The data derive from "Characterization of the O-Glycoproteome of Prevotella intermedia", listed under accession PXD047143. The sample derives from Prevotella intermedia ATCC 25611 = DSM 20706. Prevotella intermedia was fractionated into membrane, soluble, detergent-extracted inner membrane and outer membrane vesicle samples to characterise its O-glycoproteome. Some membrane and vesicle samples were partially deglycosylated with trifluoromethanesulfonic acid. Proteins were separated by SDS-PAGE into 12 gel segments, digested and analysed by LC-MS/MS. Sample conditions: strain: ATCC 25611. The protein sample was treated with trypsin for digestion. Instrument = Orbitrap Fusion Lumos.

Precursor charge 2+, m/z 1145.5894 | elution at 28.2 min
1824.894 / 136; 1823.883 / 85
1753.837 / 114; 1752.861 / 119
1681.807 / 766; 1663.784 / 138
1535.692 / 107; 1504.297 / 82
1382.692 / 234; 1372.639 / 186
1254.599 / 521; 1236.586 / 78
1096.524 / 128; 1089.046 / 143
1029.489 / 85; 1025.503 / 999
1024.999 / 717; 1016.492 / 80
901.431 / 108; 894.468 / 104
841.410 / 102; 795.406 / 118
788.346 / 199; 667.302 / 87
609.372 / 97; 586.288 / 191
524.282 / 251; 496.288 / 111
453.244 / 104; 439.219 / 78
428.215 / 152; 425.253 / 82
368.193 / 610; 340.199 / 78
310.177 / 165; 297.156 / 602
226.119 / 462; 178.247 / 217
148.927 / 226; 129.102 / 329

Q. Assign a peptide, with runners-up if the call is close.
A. IKPQAAPSDKPQQLSDFEYK, 0.99

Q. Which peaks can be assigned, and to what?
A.
310.177	y2
439.219	y3
586.288	y4
788.346	y6
901.431	y7
1029.489	y8
1254.599	y10
1382.692	y11
1681.807	y14
841.410	y14^2
1823.883	y16
1024.999	y18^2
1089.046	y19^2
609.372	b6
129.102	y1-H2O
1236.586	y10-H2O
1663.784	y14-H2O
1016.492	y18-NH3^2
226.119	PQ internal
297.156	PQA internal
368.193	PQAA internal
425.253	KPQA internal
428.215	PSDK internal
1025.503	y18^2 M+1
1824.894	y16 M+1

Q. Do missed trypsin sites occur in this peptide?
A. There are none.

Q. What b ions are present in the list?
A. b6.

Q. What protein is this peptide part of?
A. DUF4738 domain-containing protein (CTM50_12090, A0A2D3NG79), residues 36 to 55 (shared; other genes: 9).

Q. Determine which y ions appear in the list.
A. y2, y3, y4, y6, y7, y8, y10, y11, y14, y16, y18 and y19.